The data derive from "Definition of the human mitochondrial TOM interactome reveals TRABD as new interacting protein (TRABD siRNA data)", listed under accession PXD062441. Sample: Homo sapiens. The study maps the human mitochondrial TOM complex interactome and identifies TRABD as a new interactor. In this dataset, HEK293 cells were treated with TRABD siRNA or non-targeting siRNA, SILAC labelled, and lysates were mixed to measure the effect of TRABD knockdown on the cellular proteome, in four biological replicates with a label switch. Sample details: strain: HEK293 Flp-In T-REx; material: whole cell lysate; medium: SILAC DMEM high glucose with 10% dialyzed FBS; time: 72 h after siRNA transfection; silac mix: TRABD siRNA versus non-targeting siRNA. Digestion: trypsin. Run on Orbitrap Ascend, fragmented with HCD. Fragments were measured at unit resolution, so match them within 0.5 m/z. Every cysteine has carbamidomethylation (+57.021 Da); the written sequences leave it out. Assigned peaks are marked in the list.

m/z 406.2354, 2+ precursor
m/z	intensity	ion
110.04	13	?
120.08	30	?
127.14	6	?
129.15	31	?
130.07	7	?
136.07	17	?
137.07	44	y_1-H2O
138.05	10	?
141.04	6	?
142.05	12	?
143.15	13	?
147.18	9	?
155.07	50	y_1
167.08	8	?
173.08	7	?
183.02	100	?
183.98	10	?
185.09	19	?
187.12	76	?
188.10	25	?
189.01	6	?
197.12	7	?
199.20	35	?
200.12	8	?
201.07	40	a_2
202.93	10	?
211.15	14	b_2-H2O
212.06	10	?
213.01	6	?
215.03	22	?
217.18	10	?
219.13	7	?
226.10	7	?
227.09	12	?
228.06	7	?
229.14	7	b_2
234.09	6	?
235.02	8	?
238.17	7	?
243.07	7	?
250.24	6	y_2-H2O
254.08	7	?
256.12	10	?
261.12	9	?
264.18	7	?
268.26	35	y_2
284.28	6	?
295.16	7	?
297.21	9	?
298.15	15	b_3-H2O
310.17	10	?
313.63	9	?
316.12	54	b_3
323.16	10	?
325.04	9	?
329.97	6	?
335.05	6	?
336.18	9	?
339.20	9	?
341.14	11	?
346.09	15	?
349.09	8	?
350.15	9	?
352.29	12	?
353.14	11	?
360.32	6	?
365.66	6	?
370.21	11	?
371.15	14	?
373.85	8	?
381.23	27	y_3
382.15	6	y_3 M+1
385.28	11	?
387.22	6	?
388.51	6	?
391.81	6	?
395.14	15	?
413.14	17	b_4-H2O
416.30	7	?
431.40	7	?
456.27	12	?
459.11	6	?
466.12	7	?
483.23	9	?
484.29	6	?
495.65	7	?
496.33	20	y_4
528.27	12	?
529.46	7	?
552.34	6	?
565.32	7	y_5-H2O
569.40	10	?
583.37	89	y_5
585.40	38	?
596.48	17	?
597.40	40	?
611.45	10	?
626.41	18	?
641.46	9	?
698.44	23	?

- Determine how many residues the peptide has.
  The peptide is 7 residues long.

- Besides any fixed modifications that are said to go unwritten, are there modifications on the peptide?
  Yes. The peptide carries the following: a heavy SILAC label on K7.

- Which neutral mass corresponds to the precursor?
  With 1.00728 as the proton mass, (m/z − 1.00728) × 2 = 810.456 Da.

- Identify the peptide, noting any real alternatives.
  EVSDLIK[Label:13C(6)15N(2)] - 99%

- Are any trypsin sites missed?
  No site was missed.

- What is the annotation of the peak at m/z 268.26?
  mz=268.26; ion=y_2; description=the last 2 residues (IK), charge 1+

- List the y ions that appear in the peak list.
  y1, y2, y3, y4 and y5.